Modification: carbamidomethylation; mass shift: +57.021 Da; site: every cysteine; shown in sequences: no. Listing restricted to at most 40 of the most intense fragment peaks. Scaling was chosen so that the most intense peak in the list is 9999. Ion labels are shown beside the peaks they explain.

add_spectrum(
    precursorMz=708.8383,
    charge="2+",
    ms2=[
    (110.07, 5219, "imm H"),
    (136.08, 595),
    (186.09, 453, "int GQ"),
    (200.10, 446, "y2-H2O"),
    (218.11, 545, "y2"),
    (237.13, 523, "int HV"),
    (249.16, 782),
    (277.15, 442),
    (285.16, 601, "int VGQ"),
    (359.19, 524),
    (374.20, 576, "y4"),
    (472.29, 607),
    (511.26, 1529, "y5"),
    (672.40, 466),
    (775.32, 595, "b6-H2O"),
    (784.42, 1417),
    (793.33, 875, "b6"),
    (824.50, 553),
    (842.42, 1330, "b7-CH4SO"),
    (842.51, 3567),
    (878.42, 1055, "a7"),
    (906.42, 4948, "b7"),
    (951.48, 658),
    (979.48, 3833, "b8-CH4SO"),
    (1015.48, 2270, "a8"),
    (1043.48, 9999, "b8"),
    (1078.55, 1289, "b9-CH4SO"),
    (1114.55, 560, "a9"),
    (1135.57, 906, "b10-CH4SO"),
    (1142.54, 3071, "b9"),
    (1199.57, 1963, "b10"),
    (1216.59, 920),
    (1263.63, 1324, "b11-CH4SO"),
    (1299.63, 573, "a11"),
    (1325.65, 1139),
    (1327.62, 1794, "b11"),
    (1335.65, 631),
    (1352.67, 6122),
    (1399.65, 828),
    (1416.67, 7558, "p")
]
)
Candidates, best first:
#1 M(+15.99)RECISIHVGQA, probability 99%
Chemical formula: C57H97N19O19S2
Share of listed intensity explained: 74%
Bonds covered: 6 of 11
Observed mass: 1415.662 Da
Order not fixed by the main ion series: M1-S6

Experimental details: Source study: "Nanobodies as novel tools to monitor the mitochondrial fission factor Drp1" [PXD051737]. Sample origin: Homo sapiens. Conditions of this sample: strain: U2OS; material: cell lysate pull-down (bound fraction); extract: nanotrap immunoprecipitation. The digesting enzyme was trypsin. The instrument in this experiment was Q Exactive HF. Multiply charged fragments may be listed at their singly charged m/z, since the data were charge-deconvoluted.